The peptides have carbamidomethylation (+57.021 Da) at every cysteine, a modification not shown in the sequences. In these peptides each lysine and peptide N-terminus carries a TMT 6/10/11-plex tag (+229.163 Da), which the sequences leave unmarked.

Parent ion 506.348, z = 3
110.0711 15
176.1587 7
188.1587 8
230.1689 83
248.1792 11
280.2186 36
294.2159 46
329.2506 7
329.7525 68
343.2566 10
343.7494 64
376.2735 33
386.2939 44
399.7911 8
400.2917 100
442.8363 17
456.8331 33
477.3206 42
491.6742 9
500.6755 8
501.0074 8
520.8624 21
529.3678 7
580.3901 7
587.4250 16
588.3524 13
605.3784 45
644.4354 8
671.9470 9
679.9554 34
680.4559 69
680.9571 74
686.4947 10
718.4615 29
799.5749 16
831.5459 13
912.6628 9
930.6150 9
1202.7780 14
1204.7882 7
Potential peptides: {"KVLIQTK": "firm"}
PTMs: only the fixed ones
Elemental formula: C62[13C]12H132N13[15N]3O16
Cleavages seen: 6 of 6
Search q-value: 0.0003
Taxon: Mus musculus
Precursor neutral mass: 1516.022 Da
Order taken from the database: none
Peaks accounted for: 400.2917 is b3 2+, 230.1689 is whole tag, 343.7494 is b2 2+, 294.2159 is b1 2+, 605.3784 is y3, 477.3206 is y2, 456.8331 is b4 2+, 376.2735 is y1, 718.4615 is y4, 520.8624 is b5 2+, 587.4250 is b1, 799.5749 is b3, 831.5459 is y5, 588.3524 is y3-NH3, 686.4947 is b2, 912.6628 is b4, 930.6150 is y6, 501.0074 is precursor-NH3 3+ 13C, 500.6755 is precursor-NH3 3+

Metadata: The sample under study is from Mus musculus. Digestion of the proteins employed trypsin. Run on Q Exactive Plus, fragmented with HCD.